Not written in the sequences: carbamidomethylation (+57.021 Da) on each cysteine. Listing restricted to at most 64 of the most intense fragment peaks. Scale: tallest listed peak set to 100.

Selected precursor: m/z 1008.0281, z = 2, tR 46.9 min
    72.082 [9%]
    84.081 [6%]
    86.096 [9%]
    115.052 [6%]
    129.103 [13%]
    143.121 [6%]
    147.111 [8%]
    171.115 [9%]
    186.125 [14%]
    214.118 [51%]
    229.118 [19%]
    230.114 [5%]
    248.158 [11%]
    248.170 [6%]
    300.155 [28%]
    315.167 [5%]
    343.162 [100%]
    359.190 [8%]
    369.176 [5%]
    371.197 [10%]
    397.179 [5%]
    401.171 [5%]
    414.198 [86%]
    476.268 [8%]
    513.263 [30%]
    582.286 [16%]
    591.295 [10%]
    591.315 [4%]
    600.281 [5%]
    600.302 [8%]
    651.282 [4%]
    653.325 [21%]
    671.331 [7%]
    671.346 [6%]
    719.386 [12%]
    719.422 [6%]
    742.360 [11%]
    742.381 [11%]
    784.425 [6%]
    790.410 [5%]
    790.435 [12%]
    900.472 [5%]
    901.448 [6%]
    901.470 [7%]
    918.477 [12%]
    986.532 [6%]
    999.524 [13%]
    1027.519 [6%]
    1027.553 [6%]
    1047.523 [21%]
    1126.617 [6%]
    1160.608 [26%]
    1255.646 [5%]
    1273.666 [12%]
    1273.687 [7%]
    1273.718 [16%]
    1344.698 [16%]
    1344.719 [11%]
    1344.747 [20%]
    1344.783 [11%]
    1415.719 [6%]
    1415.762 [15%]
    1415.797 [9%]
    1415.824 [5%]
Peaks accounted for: 72.08 = imm V | 84.08 = imm K-NH3 | 86.10 = imm L/I | 115.05 = b1 | 129.10 = y1-H2O | 147.11 = y1 | 186.13 = a2 | 214.12 = b2 | 229.12 = int(VE) | 230.11 = int(SAA) | 248.16 = y2 | 300.16 = int(VEA) | 315.17 = a3 | 343.16 = b3 | 359.19 = y3-H2O | 414.20 = b4 | 476.27 = y4 | 513.26 = b5 | 582.29 = b6-H2O | 591.30 = y5 | 600.30 = b6 | 653.33 = b7-H2O | 671.33 = b7 | 719.39 = y6 | 742.38 = b8 | 790.44 = y7 | 900.47 = y8-H2O | 901.45 = y8-NH3 | 901.47 = y17(2+) | 918.48 = y8 | 999.52 = parent-NH3(2+) | 1047.52 = y9 | 1160.61 = y10 | 1273.69 = y11 | 1344.75 = y12 | 1415.76 = y13
Peptide call: [+43.0058]-AVEAVSAALLEQAKDVETK (0.90)
Mods: carbamylation on the N-terminus
Calculated monoisotopic mass: 2014.0582 Da
Mass error: -8.2 ppm
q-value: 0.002
Taxon: Streptomyces globisporus
Order taken from the database: V16-E17

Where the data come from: Organism of origin: Streptomyces globisporus. Sample details: material: mycelium; setting: rhizosphere isolate of wild medicinal plants; medium: ISP-4 broth; time: 3 days growth; extract: intracellular proteins, tryptic digest. Proteins were proteolysed with trypsin. Instrument | TripleTOF 5600.